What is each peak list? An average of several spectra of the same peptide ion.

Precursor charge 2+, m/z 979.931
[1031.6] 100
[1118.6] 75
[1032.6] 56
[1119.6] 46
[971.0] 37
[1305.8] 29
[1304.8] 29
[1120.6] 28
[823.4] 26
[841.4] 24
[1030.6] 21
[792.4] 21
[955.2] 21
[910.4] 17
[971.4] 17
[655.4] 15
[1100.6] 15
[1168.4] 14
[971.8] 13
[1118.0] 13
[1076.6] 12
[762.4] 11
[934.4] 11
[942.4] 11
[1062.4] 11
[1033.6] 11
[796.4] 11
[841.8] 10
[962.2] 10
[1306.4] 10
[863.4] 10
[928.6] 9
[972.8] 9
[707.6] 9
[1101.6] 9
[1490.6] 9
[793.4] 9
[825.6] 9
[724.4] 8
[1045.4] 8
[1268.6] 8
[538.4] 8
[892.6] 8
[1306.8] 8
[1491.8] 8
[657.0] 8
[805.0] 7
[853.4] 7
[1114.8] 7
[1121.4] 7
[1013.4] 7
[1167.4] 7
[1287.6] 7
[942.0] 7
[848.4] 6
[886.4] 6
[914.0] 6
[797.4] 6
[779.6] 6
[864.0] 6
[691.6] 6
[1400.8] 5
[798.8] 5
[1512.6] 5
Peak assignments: 1031.6 (y11) | 1118.6 (y12) | 1032.6 (y11+i) | 1119.6 (y12+i) | 971.0 (precursor-H2O^2) | 1305.8 (y13+i) | 1304.8 (y13) | 823.4 (b6-H2O) | 841.4 (b6) | 792.4 (y8) | 910.4 (b7-H2O) | 655.4 (b5) | 1100.6 (y12-H2O) | 934.4 (y10) | 863.4 (y9) | 928.6 (b7) | 1101.6 (y12-H2O+i) | 1490.6 (y14) | 793.4 (y8+i) | 1268.6 (b11) | 1013.4 (y11-H2O) | 1167.4 (b10) | 1287.6 (y13-NH3) | 691.6 (y7) | 1512.6 (b13)
Plausible peptides: {"FTGYWWSPAATEDADGGK": 0.99}
Modified residues: none; Bond coverage: 9 of 17; From protein: Dipeptidyl peptidase 9 (dpp9, A0A2R8QP51); Residues: 277-294; Taxon: Danio rerio; Stretches of unproven order: F1-Y4, E12-D13, A14-K18

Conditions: Sample species: Danio rerio. Frag. method: CID. MS2 resolution: low (0.5 m/z tolerance).